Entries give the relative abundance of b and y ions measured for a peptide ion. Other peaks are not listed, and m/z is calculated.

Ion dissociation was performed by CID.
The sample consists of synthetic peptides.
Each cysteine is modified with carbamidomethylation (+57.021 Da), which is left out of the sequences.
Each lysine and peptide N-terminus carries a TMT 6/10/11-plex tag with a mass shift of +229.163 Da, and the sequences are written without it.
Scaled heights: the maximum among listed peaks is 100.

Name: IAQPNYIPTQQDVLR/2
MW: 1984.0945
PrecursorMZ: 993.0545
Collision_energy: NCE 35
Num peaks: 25
343.2543 14 b1
387.2714 9 y3
414.2914 19 b2
502.2984 2 y4
542.3500 52 b3
630.3569 2 y5
753.4457 7 b5
758.4155 2 y6
821.9310 1 y14^2+
859.4632 4 y7
916.5090 26 b6
956.5160 70 y8
1029.5930 48 b7
1069.6000 14 y9
1227.6935 2 b9
1232.6633 7 y10
1346.7063 4 y11
1355.7521 2 b10
1443.7590 100 y12
1483.8107 1 b11
1571.8176 7 y13
1598.8376 12 b12
1642.8547 28 y14
1697.9060 2 b13
1810.9901 5 b14

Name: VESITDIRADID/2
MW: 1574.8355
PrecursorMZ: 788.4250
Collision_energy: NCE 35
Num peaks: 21
329.2386 3 b1
458.2812 5 b2
459.7300 1 y8^2+
545.3132 7 b3
559.7880 1 y10^2+
572.3322 5 b8^2+
589.2940 2 y5
607.8508 4 b9^2+
624.3093 2 y11^2+
658.3973 6 b4
665.3642 49 b10^2+
702.3781 88 y6
721.9062 76 b11^2+
759.4450 11 b5
817.4050 1 y7
874.4719 100 b6
918.4527 2 y8
987.5560 3 b7
1031.5367 2 y9
1118.5688 4 y10
1247.6113 4 y11

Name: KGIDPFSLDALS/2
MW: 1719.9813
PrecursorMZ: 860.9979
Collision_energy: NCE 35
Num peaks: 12
558.8445 4 b6^2+
587.4281 4 b1
602.3605 5 b7^2+
644.4496 4 b2
658.9026 9 b8^2+
716.4160 94 b9^2+
752.3825 100 y7
757.5336 6 b3
808.4766 89 b11^2+
849.4352 11 y8
872.5605 62 b4
1116.6818 3 b6

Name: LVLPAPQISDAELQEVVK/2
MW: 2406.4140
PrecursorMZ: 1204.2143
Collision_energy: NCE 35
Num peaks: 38
343.2543 5 b1
376.2757 7 y1
442.3227 33 b2
475.3441 8 y2
555.4067 50 b3
574.4125 6 y3
652.4595 4 b4
673.8719 1 y10^2+
703.4551 9 y4
723.4966 28 b5
820.5494 3 b6
831.5137 7 y5
842.9696 8 y13^2+
878.4882 1 y14^2+
927.0145 13 y15^2+
944.5978 14 y6
948.6080 4 b7
983.5566 15 y16^2+
1033.0907 4 y17^2+
1061.6920 13 b8
1073.6404 7 y7
1144.6775 32 y8
1148.7241 5 b9
1259.7045 8 y9
1263.7510 26 b10
1334.7881 2 b11
1346.7365 20 y10
1459.8206 5 y11
1463.8307 9 b12
1576.9148 7 b13
1587.8792 3 y12
1684.9319 56 y13
1704.9734 4 b14
1755.9690 7 y14
1834.0160 11 b15
1853.0217 100 y15
1933.0844 7 b16
1966.1058 17 y16

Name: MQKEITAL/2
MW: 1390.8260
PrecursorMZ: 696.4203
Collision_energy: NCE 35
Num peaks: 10
361.2107 5 b1
488.2885 86 b4^2+
544.8306 42 b5^2+
595.3544 100 b6^2+
630.8729 78 b7^2+
846.5272 2 b3
903.5712 6 y6
975.5698 4 b4
1031.6299 8 y7
1088.6538 4 b5

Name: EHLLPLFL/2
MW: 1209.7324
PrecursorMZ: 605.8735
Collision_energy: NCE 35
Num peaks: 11
279.1703 8 y2
359.2128 2 b1
361.7236 6 b4^2+
410.2499 10 b5^2+
466.7920 41 b6^2+
489.3072 54 y4
496.2717 5 b2
540.3262 40 b7^2+
609.3558 3 b3
722.4398 100 b4
932.5767 8 b6

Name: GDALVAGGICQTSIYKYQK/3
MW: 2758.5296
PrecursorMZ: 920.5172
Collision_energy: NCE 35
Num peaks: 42
287.1917 1 b1
376.2757 22 y1
402.2186 50 b2
473.2557 29 b3
504.3343 16 y2
512.8314 8 y4^2+
586.3398 61 b4
594.3631 12 y5^2+
650.9051 12 y6^2+
667.3976 42 y3
685.4082 72 b5
694.4211 18 y7^2+
744.9449 21 y8^2+
756.4453 46 b6
808.9742 11 y9^2+
813.4668 20 b7
870.4882 45 b8
888.9896 91 y10^2+
945.5316 9 y11^2+
974.0424 22 y12^2+
983.5723 38 b9
1002.5530 68 y13^2+
1024.6555 30 y4
1038.0717 100 y14^2+
1047.0769 57 b16^2+
1087.6058 54 y15^2+
1128.6085 26 b17^2+
1143.6029 22 b10
1179.6664 83 y17^2+
1187.7189 54 y5
1192.6378 39 b18^2+
1237.1799 8 y18^2+
1271.6615 8 b11
1300.8030 26 y6
1372.7092 5 b12
1387.8350 17 y7
1459.7412 4 b13
1488.8827 11 y8
1572.8253 5 b14
1616.9412 3 y9
1735.8887 4 b15
1776.9719 5 y10